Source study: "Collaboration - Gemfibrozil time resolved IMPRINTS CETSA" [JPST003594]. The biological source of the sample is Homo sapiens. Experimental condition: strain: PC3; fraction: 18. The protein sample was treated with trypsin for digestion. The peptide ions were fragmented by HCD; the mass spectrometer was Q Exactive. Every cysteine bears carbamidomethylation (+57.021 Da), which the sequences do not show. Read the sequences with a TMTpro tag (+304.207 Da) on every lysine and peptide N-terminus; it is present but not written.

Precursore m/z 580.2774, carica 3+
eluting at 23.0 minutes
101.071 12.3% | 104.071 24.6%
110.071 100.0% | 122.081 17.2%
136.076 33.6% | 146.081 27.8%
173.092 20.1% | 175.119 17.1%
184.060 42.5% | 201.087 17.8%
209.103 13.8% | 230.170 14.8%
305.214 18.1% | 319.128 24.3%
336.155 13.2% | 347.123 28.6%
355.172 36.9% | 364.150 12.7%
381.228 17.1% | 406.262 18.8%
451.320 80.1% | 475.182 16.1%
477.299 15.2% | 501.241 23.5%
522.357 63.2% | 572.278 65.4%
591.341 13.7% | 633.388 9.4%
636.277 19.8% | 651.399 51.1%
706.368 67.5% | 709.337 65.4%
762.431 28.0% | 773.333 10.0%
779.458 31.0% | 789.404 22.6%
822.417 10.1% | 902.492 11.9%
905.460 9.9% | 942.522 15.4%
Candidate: TANDM[Oxidation]IHAENM[Oxidation]R (0.99)
PTMs: oxidation on M5 and oxidation on M11
Formula: C63[13C]7H116N20[15N]2O25S2
Precursor error: +0.3 ppm
Intensity explained: 42%
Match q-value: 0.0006
Protein match: Moesin (MSN, P26038)
Neutral mass: 1737.810 Da
Stretches of unproven order: M5-I6, A8-N10
Annotation:
110.071 → H immonium
175.119 → y1
305.214 → intact tag
406.262 → b1
477.299 → b2
501.241 → y4-CH4SO
572.278 → y5-CH4SO
591.341 → b3
636.277 → y5
706.368 → b4
709.337 → b10^2+
773.333 → y6
789.404 → b5-CH4SO
822.417 → y7-CH4SO
902.492 → b6-CH4SO